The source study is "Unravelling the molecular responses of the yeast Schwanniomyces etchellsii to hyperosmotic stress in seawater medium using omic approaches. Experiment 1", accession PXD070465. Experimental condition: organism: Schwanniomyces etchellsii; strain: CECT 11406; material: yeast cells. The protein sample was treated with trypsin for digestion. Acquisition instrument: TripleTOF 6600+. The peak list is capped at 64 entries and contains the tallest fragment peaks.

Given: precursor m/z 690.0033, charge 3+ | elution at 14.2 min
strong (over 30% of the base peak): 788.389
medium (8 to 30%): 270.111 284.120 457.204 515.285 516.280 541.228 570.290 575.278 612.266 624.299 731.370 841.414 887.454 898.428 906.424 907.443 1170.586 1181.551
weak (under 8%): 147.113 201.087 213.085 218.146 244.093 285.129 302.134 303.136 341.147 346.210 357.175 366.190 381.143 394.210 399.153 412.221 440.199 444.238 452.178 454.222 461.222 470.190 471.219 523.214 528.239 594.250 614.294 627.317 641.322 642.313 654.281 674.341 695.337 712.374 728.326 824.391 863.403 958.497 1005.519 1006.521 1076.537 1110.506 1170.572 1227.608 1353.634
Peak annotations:
y1: 147.113
internal-AE: 201.087
internal-PD: 213.085
y2: 218.146
internal-QD: 244.093
internal-GPD: 270.111
internal-GPDA: 341.147
y3: 346.210
internal-DVAA: 357.175
y7(2+): 366.190
internal-EGPD: 399.153
y9(2+): 444.238
internal-NQDV: 457.204
b4: 471.219
b5: 570.290
y5: 575.278
y13(2+): 614.294
b6-17: 624.299
b6: 641.322
y6: 674.341
b7-17: 695.337
b7: 712.374
y7: 731.370
y8: 788.389
b8-17: 824.391
b8: 841.414
y9: 887.454
b9: 898.428
y10: 958.497
b11: 1110.506
y12: 1170.572
b12: 1181.551
y13: 1227.608
Best match: INQDVAAEGPDAVGGVNDQAK
Confidence: 0.99
Modifications: none; Elemental formula: C85H138N26O34; Monoisotopic mass: 2066.9869 Da; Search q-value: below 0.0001